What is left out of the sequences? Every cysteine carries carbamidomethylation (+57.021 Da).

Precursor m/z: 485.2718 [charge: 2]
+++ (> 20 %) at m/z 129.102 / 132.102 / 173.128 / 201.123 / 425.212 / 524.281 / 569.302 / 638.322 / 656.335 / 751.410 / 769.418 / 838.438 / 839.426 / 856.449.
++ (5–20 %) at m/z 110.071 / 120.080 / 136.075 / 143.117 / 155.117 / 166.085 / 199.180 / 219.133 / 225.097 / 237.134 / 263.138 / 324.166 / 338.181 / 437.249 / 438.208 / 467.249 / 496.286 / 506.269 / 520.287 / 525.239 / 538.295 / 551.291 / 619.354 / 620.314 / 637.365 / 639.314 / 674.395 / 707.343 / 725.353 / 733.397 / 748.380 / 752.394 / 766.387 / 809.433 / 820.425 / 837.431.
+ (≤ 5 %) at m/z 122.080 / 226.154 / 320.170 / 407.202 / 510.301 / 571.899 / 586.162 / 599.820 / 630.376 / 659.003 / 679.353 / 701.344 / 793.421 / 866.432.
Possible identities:
* LSISHVNSL (high)
Formula: C42H72N12O14
Theoretical neutral mass: 968.5291 Da
Error: -0.0 ppm
Matched intensity: 70%
Cleavages seen: 8 of 8
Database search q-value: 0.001
From protein: Sodium bicarbonate cotransporter 3 (SLC4A7, Q9Y6M7)
Residues: 979-987
Observed mass: 968.529 Da
Explained peaks: 110.07: imm(H), 132.10: y1, 173.13: a2, 201.12: b2, 219.13: y2, 225.10: internal SH, 237.13: internal HV, 320.17: internal ISH-H2O, 324.17: internal SHV, 338.18: internal ISH, 425.21: internal SISH, 437.25: internal ISHV, 438.21: internal SHVN, 510.30: a5, 520.29: b5-H2O, 538.30: b5, 551.29: y5-H2O, 569.30: y5, 619.35: b6-H2O, 637.37: b6, 638.32: y6-H2O, 639.31: y6-NH3, 656.34: y6, 733.40: b7-H2O, 751.41: b7, 752.39: y7-NH3, 769.42: y7, 820.43: b8-H2O, 838.44: b8, 839.43: y8-NH3, 856.45: y8

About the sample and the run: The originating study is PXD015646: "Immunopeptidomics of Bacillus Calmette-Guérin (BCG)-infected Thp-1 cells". Experimental condition: organism: Homo sapiens infected with Mycobacterium bovis BCG; strain: THP-1; material: macrophage-like cells (PMA-differentiated); treatment: infection with BCG-GFP; extract: HLA class I-bound peptides (W6/32 immunoprecipitation); fraction: pooled odd HPLC fractions. Enzyme field: none; sample not digested. Note that the instrument was Orbitrap Fusion Lumos.